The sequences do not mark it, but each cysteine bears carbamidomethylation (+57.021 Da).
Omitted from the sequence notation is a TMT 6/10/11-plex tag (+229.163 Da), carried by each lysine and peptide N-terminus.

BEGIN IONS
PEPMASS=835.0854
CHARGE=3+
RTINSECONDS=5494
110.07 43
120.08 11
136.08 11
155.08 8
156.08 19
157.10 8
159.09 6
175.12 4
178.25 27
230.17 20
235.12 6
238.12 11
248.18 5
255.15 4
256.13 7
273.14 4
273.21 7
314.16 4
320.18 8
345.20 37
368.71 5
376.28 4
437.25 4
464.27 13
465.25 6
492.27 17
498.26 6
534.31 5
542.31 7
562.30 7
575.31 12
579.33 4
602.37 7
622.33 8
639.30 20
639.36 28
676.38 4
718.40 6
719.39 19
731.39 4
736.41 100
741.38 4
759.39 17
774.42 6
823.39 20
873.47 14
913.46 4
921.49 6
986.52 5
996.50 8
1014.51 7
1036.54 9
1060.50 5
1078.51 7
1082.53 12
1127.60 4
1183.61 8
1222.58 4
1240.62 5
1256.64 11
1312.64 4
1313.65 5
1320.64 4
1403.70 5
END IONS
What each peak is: 175.12 y(1) +R, 542.31 y(6), 639.36 y(7) +P, 320.18 y(7)^2, 736.41 y(8) +P, 368.71 y(8)^2, 873.47 y(9) +H, 1036.54 y(10) +Y, 1183.61 y(11) +F, 1312.64 y(12) +E, 345.20 b(1) +N[+0.9840], 492.27 b(2) +F, 639.30 b(3) +M[+15.9949], 823.39 b(5) +PS, 1078.51 b(8) +PGT, 1320.64 b(10) +IE, 622.33 y(7)-NH3, 719.39 y(8)-NH3, 575.31 b(3)-CH4SO, 759.39 b(5)-CH4SO, 913.46 b(7)-CH4SO, 1014.51 b(8)-CH4SO, 1060.50 b(8)-H2O, 1127.60 b(9)-CH4SO, 1256.64 b(10)-CH4SO, 1403.70 b(11)-CH4SO, 464.27 a(2), 155.08 int. PG, 157.10 int. GV, 235.12 int. HP, 238.12 int. PGT-H2O, 256.13 int. PGT, 465.25 int. PGGPGV, 498.26 int. PGTIE, 110.07 imm(H), 120.08 imm(F), 136.08 imm(Y), 230.17 tag ion, 1313.65 y(12)+i
Interpretation: N[+0.9840]FM[+15.9949]PSPGTIEFYHPPGGPGVR
Estimated confidence: 0.99
Error: +5.5 ppm
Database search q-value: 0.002
Protein's organism: Desulfitobacterium hafniense
Order not fixed by the main ion series: P4-S5, P6-T8, G16-V20

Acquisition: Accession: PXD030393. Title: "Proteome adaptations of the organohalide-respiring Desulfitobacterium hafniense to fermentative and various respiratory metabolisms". Source organism: Desulfitobacterium hafniense DCB-2. Recorded for this sample: strain: DCB-2; material: cells; extract: OFF-Gel peptide fraction; fraction: 05. The sample was digested using trypsin. Mass spectrometer: Orbitrap Fusion Lumos. Fragmentation method: HCD.